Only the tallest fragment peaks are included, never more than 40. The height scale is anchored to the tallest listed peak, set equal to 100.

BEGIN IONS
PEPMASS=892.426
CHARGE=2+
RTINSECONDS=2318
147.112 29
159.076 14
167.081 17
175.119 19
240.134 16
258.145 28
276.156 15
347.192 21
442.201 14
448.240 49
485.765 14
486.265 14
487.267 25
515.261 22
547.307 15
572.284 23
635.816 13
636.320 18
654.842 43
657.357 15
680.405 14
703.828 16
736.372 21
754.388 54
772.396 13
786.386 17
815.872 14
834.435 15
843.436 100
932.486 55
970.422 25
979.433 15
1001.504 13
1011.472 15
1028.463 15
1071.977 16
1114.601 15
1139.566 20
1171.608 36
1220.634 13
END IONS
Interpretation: LTYHGLS(+79.97)PC(+57.02)KVTAEK [0.99]
PTMs: phosphorylation on S7 and carbamidomethylation on C9
Molecular formula: C75H123N20O26PS
Intensity explained: 66%
Bonds covered: 9 of 14
Protein: E3 ubiquitin-protein ligase RNF14 (Rnf14, Q9JI90)
Residues: 343-357
Precursor neutral mass: 1782.837 Da
Assigned peaks:
| m/z | ion |
|---|---|
| 147.112 | y(1) |
| 276.156 | y(2) |
| 347.192 | y(3) |
| 448.240 | y(4) |
| 547.307 | y(5) |
| 932.486 | y(8) |
| 703.828 | y(12) 2+ |
| 515.261 | b(4) |
| 572.284 | b(5) |
| 258.145 | y(2)-H2O |
| 1001.504 | y(9)-H3PO4 |
| 1114.601 | y(10)-H3PO4 |
| 1171.608 | y(11)-H3PO4 |
| 654.842 | y(12)-H3PO4 2+ |
| 736.372 | y(13)-H3PO4 2+ |
| 754.388 | b(7)-H3PO4 |
| 1011.472 | b(9)-H3PO4 |
| 1139.566 | b(10)-H3PO4 |
| 487.267 | a(4) |
| 843.436 | p-H3PO4 2+ |

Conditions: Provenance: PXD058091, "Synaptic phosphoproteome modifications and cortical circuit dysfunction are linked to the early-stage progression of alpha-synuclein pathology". The sample was obtained from Mus musculus. Sample conditions: strain: C57; material: sensorimotor cortex homogenate; treatment: alpha-synuclein preformed fibrils; time: 3 months post-injection; extract: phosphopeptide enrichment (PolyMAC). Proteolysis was carried out with trypsin. Tandem mass spectra were obtained on Orbitrap Fusion Lumos by means of HCD fragmentation.